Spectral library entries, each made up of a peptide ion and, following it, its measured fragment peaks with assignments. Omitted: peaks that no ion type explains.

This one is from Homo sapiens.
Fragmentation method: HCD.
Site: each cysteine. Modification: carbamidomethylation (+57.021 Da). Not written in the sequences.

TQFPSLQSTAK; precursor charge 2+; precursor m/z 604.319
101.071;0.015 (imm. Q)
120.081;0.038 (imm. F)
129.103;0.016 (y_1-H2O)
130.086;0.011 (y_1-NH3)
147.113;0.021 (y_1)
185.092;0.014 (PS internal)
202.119;0.064 (a_2)
212.103;0.038 (b_2-H2O)
213.087;0.030 (b_2-NH3)
217.134;0.010 (FP-CO internal)
218.150;0.011 (y_2)
230.113;1.000 (b_2)
245.128;0.014 (FP internal)
276.134;0.011 (QF internal)
332.160;0.016 (FPS internal)
359.172;0.013 (b_3-H2O)
360.155;0.016 (b_3-NH3)
377.182;0.165 (b_3)
406.230;0.033 (y_4)
416.232;0.151 (y_8 2+)
426.236;0.019 (PSLQ internal)
489.766;0.125 (y_9 2+)
534.288;0.028 (y_5)
544.791;0.020 (y_10-H2O 2+)
647.374;0.022 (y_6)
734.405;0.067 (y_7)
813.447;0.021 (y_8-H2O)
831.457;0.737 (y_8)
960.515;0.012 (y_9-H2O)
978.525;0.420 (y_9)
1089.554;0.019 (y_10-NH3)
Confidence in the match: confident

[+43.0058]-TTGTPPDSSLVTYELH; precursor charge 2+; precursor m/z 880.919
228.097;0.049 (b_2-H2O)
260.124;0.051 (TGT internal)
269.160;0.063 (y_2)
285.119;0.117 (b_3-H2O)
303.130;0.113 (b_3)
310.140;0.023 (PPD internal)
376.182;0.038 (a_4)
386.167;0.038 (b_4-H2O)
397.172;0.024 (PPDS internal)
398.205;0.030 (y_3)
404.176;0.096 (b_4)
561.266;0.026 (y_4)
630.808;0.036 (y_11 2+)
662.313;0.070 (y_5)
670.331;0.042 (y_12-H2O 2+)
679.334;1.000 (y_12 2+)
749.362;0.024 (y_14-H2O 2+)
761.379;0.038 (y_6)
871.918;0.030 (parent-H2O 2+)
961.495;0.031 (y_8)
1048.539;0.033 (y_9)
1163.553;0.030 (y_10)
1260.610;0.123 (y_11)
1339.650;0.037 (y_12-H2O)
1357.661;0.490 (y_12)
Confidence in the match: confident